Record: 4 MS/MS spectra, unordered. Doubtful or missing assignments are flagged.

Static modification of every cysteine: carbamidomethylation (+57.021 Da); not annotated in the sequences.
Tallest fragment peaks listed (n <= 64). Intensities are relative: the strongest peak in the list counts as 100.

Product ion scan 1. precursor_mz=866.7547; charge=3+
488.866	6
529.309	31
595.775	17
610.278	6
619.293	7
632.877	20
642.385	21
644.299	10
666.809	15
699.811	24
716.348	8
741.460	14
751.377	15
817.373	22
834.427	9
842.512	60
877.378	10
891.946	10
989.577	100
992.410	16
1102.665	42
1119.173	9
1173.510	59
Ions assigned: 529.309 y4, 642.385 y5 +L, 741.460 y6 +V, 842.512 y7 +T, 989.577 y8 +F, 1102.665 y9 +L, 817.373 b7, 1173.510 b11-H3PO4, 699.811 b13-H3PO4++
Ranking:
  KIEEAMDGSET(ph)PQLFTVLPEKR, 0.60
  KIEEAMDGS(ph)ETPQLFTVLPEKR, 0.30
These differ only in where the modification sits.

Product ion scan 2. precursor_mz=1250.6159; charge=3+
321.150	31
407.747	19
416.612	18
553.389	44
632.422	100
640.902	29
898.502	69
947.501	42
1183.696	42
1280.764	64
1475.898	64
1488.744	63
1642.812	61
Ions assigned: 1183.696 y11, 1280.764 y12 +P, 407.747 b7++, 1488.744 b14
Ranking:
  KPSKYPLCSADAAVSTT(ph)PPGS(ph)PPPPPPLPEPPVLK, 0.30
  KPSKYPLCSADAAVST(ph)TPPGS(ph)PPPPPPLPEPPVLK, 0.05
  KPSKYPLCSADAAVS(ph)TTPPGS(ph)PPPPPPLPEPPVLK, 0.05
  KPSKYPLCSADAAVS(ph)TT(ph)PPGSPPPPPPLPEPPVLK, 0.05
These differ only in where the modification sits.

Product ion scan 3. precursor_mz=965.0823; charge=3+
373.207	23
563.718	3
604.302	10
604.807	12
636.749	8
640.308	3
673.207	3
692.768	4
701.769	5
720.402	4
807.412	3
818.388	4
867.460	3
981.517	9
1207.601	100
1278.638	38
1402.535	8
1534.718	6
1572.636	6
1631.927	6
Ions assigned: none
Ranking: not identified

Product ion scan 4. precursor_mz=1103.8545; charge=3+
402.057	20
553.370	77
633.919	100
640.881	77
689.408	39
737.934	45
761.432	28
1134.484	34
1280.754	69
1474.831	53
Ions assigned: 553.370 y5, 1280.754 y12, 640.881 y12++, 689.408 y13++ +P, 737.934 y14++ +P
Ranking:
  YPLCSADAAVSTT(ph)PPGS(ph)PPPPPPLPEPPVLK, 0.10
  YPLCSADAAVS(ph)TT(ph)PPGSPPPPPPLPEPPVLK, 0.10
  YPLCS(ph)ADAAVSTT(ph)PPGSPPPPPPLPEPPVLK, 0.10
  YPLCSADAAVS(ph)TTPPGS(ph)PPPPPPLPEPPVLK, 0.05
These differ only in where the modification sits.

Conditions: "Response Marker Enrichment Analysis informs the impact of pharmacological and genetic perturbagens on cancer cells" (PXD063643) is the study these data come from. Organism: Homo sapiens. The protease here was trypsin. Instrument of acquisition: Q Exactive.